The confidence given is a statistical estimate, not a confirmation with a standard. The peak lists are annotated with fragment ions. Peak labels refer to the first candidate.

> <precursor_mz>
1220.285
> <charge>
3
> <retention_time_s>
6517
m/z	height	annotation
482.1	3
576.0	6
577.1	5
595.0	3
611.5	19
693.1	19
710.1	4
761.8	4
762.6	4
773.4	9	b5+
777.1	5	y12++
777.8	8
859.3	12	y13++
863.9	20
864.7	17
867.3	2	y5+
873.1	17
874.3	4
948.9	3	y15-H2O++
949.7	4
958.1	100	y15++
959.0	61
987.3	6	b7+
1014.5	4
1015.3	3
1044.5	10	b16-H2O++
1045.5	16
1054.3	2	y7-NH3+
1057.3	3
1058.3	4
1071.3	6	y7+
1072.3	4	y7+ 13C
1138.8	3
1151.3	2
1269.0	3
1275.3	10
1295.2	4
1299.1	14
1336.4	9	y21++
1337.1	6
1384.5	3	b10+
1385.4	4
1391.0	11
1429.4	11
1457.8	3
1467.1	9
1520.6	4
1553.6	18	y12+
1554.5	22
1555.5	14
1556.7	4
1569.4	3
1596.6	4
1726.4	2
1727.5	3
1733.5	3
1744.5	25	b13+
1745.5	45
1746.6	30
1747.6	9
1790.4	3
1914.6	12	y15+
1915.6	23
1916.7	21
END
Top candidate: [+229.1629]-SLFPVVDYAYC[+57.0215]SIPTYPSGQIGFMLC[+57.0215]SK[+229.1629]
Conf.: highly likely, 90%
Elemental formula: C163[13C]8H258N34[15N]2O46S3; Theoretical neutral mass: 3657.8327 Da; Intensity explained: 31%; Backbone bonds with an ion: 8 of 27; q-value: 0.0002; Precursor neutral mass: 3657.833 Da

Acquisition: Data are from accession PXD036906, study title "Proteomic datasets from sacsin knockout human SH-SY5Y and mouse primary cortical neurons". Source organism: Mus musculus. Proteolysis was carried out with trypsin. The fragments were produced by CID. Expect fragment mass errors of up to 0.5 m/z.